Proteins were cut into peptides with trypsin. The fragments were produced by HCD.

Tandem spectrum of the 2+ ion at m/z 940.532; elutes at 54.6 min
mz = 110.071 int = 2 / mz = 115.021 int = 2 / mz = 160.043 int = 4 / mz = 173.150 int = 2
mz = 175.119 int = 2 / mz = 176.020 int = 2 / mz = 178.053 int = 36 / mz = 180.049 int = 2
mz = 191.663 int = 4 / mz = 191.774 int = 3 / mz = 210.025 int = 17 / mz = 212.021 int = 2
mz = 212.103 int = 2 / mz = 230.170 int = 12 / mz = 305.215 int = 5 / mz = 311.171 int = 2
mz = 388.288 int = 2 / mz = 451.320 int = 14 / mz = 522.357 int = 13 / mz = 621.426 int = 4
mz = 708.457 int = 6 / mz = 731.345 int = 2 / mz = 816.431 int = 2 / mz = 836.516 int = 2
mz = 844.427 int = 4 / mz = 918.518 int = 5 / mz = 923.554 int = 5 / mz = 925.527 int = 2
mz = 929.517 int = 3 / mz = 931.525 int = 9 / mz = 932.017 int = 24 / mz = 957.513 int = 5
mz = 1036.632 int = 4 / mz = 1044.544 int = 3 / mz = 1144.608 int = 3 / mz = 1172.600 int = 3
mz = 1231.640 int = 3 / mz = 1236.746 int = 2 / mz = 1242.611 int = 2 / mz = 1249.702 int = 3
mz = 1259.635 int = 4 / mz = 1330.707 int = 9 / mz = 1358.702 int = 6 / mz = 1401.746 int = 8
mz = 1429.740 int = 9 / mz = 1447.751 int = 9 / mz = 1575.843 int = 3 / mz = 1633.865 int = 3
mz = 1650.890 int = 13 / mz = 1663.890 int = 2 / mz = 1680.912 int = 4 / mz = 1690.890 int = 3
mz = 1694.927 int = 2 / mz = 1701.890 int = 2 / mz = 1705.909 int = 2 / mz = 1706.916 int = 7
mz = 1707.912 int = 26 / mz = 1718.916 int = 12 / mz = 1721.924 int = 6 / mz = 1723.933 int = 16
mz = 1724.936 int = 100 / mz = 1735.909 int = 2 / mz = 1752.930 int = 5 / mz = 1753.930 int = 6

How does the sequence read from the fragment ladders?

A precursor at m/z 940.532 with charge 2+ means a neutral mass of 1879.049 Da.

Start at 19.018 (water plus a proton) and follow the y series from the C-terminus:
y1 451.320: +432.302 = K(+304.21)
y2 522.357: +71.037 = A
y3 621.426: +99.069 = V
y4 708.457: +87.031 = S
y5 836.516: +128.059 = Q
y6 923.554: +87.038 = S
y7 1036.632: +113.078 = L/I
y9 1236.746: +200.114 = possibly L/I + S, or T + V
Final y -> MH+: 643.31 = a gap that this step does not resolve

b series (read from the N-terminus; start 1.007, a proton):
b(n) 731.345: +730.338 = a gap that this step does not resolve
b(n) 844.427: +113.082 = L/I
b(n) 957.513: +113.086 = L/I
b(n) 1044.544: +87.031 = S
b(n) 1172.600: +128.056 = Q
b(n) 1259.635: +87.035 = S
b(n) 1358.702: +99.067 = V
b(n) 1429.740: +71.038 = A
Remainder from the last b ion to MH+ minus water: 432.31 = K(+304.21)

Joining the ladders at b 731.345 and y 1236.746: 87.03 = S

That gives <643.31>SLLSQSVAK[TMTpro]; these steps do not settle the rest. Leu and Ile weigh the same, so both are written L.

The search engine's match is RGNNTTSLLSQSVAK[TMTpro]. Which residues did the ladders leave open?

643.31 Da is RGNNTT, whose residues add up to 643.304.
Calculated mass 1879.045 Da; observed 1879.049 Da.

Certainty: near certain, 99%
Ion assignments:
  305.215 cleaved tag
  451.320 y1
  522.357 y2
  621.426 y3
  708.457 y4
  731.345 b7
  816.431 a8
  836.516 y5
  844.427 b8
  923.554 y6
  929.517 a9
  931.525 prec-H2O 2+
  932.017 prec-NH3 2+
  957.513 b9
  1036.632 y7
  1044.544 b10
  1144.608 a11
  1172.600 b11
  1231.640 a12
  1236.746 y9
  1242.611 b12-NH3
  1259.635 b12
  1330.707 a13
  1358.702 b13
  1401.746 a14
  1429.740 b14
  1706.916 y14-NH3